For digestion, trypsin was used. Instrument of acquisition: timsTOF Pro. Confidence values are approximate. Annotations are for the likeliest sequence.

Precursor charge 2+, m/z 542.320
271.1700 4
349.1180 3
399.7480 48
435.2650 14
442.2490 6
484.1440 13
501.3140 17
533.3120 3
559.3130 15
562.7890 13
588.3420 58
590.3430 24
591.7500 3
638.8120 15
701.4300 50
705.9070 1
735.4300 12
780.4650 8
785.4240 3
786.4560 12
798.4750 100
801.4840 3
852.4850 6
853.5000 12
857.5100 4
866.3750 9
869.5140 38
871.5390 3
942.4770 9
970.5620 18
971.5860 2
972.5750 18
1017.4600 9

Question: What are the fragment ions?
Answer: {"y8++": 399.7480, "y9++": 435.2650, "y5+": 501.3140, "y6+": 588.3420, "y7+": 701.4300, "b8-H2O+": 735.4300, "y8-H2O+": 780.4650, "y8+": 798.4750, "y9-NH3+": 852.4850, "y9+": 869.5140, "y10+": 970.5620}

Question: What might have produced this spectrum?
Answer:
#1 ITAPISGIVGR (confidence 0.90)

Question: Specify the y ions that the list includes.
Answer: y5, y6, y7, y8, y9 and y10.

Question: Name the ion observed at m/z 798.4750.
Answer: At m/z 798.4750 the ion is y8+, which denotes the last 8 residues (PISGIVGR), charge 1+.

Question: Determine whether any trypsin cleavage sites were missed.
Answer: No missed cleavages.